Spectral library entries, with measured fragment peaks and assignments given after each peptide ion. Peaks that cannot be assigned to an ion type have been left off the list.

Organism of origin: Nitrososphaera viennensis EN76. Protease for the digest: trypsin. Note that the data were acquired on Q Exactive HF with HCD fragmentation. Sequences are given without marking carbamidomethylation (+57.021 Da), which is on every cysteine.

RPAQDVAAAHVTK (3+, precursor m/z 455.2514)
peak(254.160, 93) (b2)
peak(284.645, 112) (b5++)
peak(308.170, 79) (b3-NH3)
peak(334.178, 109) (b6++)
peak(351.176, 133) (int(AAAH))
peak(379.207, 100) (int(AAHV))
peak(484.289, 116) (y4)
peak(551.249, 78) (b5-NH3)
peak(555.324, 130) (y5)
peak(568.281, 1000) (b5)
peak(626.360, 241) (y6)
peak(667.351, 129) (b6)
peak(697.396, 382) (y7)
peak(738.385, 83) (b7)
peak(880.465, 79) (b9)
Probability correct: 0.99

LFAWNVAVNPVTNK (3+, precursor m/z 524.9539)
peak(120.080, 327) (imm(F))
peak(129.102, 178) (y1-H2O)
peak(143.117, 90) (int(VA-CO))
peak(159.091, 193) (imm(W))
peak(171.112, 71) (int(VA))
peak(186.123, 80) (int(NV-CO))
peak(214.118, 202) (int(NV))
peak(233.164, 452) (a2)
peak(258.123, 161) (int(AW))
peak(261.158, 351) (b2)
peak(279.665, 317) (y5++)
peak(285.155, 103) (int(NVA))
peak(301.128, 145) (int(WN))
peak(311.169, 112) (int(VNP))
peak(332.195, 124) (b3)
peak(336.686, 68) (y6++)
peak(362.202, 463) (y3)
peak(372.165, 165) (int(AWN))
peak(400.195, 72) (int(WNV))
peak(461.270, 119) (y4)
peak(471.232, 94) (int(AWNV))
peak(558.323, 1000) (y5)
peak(615.289, 86) (b5-NH3)
peak(632.316, 339) (b5)
peak(655.341, 84) (y6-NH3)
peak(672.366, 576) (y6)
peak(714.361, 122) (b6-NH3)
peak(731.385, 229) (b6)
peak(771.433, 393) (y7)
peak(785.396, 93) (b7-NH3)
peak(802.421, 177) (b7)
peak(842.471, 306) (y8)
peak(1055.583, 67) (y10)
Probability correct: 0.99

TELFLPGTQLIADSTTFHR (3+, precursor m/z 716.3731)
peak(120.080, 86) (imm(F))
peak(155.081, 37) (int(PG))
peak(175.118, 75) (y1)
peak(203.102, 332) (a2)
peak(231.097, 640) (b2)
peak(233.164, 133) (int(LF-CO))
peak(238.118, 32) (int(PGT-H2O))
peak(256.128, 53) (int(PGT))
peak(261.159, 166) (int(LF))
peak(312.177, 35) (y2)
peak(326.170, 43) (b3-H2O)
peak(344.180, 313) (b3)
peak(366.176, 43) (y6-NH3++)
peak(384.186, 119) (int(PGTQ))
peak(463.253, 55) (a4)
peak(473.237, 41) (b4-H2O)
peak(491.248, 113) (b4)
peak(497.270, 146) (int(PGTQL))
peak(560.292, 35) (y4)
peak(586.322, 44) (b5-H2O)
peak(604.331, 40) (b5)
peak(610.354, 78) (int(PGTQLI))
peak(661.340, 32) (y5)
peak(723.868, 33) (y13++)
peak(748.371, 159) (y6)
peak(763.388, 93) (y14-H2O++)
peak(772.394, 1000) (y14++)
peak(828.936, 261) (y15++)
peak(863.398, 170) (y7)
peak(902.471, 71) (y16++)
peak(934.435, 472) (y8)
peak(959.012, 62) (y17++)
peak(1047.518, 331) (y9)
peak(1160.602, 161) (y10)
peak(1288.660, 49) (y11)
peak(1446.727, 47) (y13)
peak(1543.781, 89) (y14)
Probability correct: 0.99

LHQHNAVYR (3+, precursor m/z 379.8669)
peak(175.118, 567) (y1)
peak(251.149, 615) (b2)
peak(315.656, 638) (b5++)
peak(338.181, 1000) (y2)
peak(342.172, 409) (b6-H2O++)
peak(435.715, 397) (y7-NH3++)
peak(437.250, 710) (y3)
peak(508.287, 839) (y4)
peak(622.328, 692) (y5)
Probability correct: 0.99